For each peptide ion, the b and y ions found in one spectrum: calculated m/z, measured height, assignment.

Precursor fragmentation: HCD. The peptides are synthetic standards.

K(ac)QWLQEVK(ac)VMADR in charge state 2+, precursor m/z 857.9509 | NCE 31
175.119	210	y1
290.146	60	y2
299.171	969	b2
361.183	160	y3
428.222	50	b6++
485.251	599	b3
492.223	320	y4
559.287	10	y9++
591.292	250	y5
598.335	130	b4
726.393	20	b5
761.397	320	y6
855.436	40	b6
860.466	370	y7
954.504	20	b7
989.508	529	y8
1117.567	959	y9
1230.651	699	y10
1416.730	999	y11
1544.789	30	y12

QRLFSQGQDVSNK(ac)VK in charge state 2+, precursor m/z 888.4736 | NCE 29
147.113	390	y1
246.181	220	y2
285.167	100	b2
416.287	140	y3
545.319	140	b4
617.362	190	y5
716.430	639	y6
760.410	150	b6
765.887	999	b13++
815.421	130	b14++
1060.517	879	b9
1159.585	400	b10
1246.617	160	b11
1360.660	160	b12
1378.696	360	y12
1530.766	210	b13

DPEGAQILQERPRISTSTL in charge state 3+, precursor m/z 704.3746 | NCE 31
132.102	80	y1
213.087	200	b2
233.150	30	y2
342.130	120	b3
399.151	50	b4
470.188	50	b5
515.804	20	y9++
580.325	10	y10++
598.247	20	b6
644.354	50	y11++
700.896	130	y12++
711.331	10	b7
757.438	140	y13++
821.468	250	y14++
856.986	230	y15++
874.499	20	y8
885.497	999	y16++
939.987	20	b17++
950.018	480	y17++
990.511	30	b18++
998.545	20	y18++

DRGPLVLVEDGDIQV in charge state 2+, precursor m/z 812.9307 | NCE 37
118.086	40	y1
246.145	150	y2
272.135	40	b2
329.157	20	b3
359.229	20	y3
376.227	60	b7++
539.294	80	b5
638.362	290	b6
751.446	320	b7
850.515	230	b8
979.557	140	b9
1094.584	190	b10
1151.605	120	b11
1266.632	999	b12
1379.717	50	b13

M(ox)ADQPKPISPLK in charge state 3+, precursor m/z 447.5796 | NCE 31
147.113	340	y1
179.128	20	y3++
219.080	70	b2
222.644	10	y4++
260.197	60	y2
327.713	260	y6++
334.107	60	b3
357.250	390	y3
391.760	20	y7++
440.287	100	y8++
444.282	340	y4
462.165	60	b4
492.745	20	b9++
504.316	10	y9++
557.366	100	y5
561.830	100	y10++
597.348	150	y11++
654.419	999	y6
782.513	30	y7
879.566	120	y8
984.482	20	b9

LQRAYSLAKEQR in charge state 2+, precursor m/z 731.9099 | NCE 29
175.119	260	y1
242.150	80	b2
303.178	999	y2
398.251	200	b3
432.220	40	y3
452.256	30	b8++
469.288	30	b4
560.315	40	y4
580.825	30	b10++
611.339	120	y10++
631.352	60	y5
632.352	40	b5
644.854	30	b11++
675.368	90	y11++
719.383	30	b6
744.436	40	y6
831.468	90	y7
832.468	60	b7
903.505	80	b8
994.532	100	y8
1031.600	110	b9
1065.569	210	y9
1160.642	450	b10
1288.701	120	b11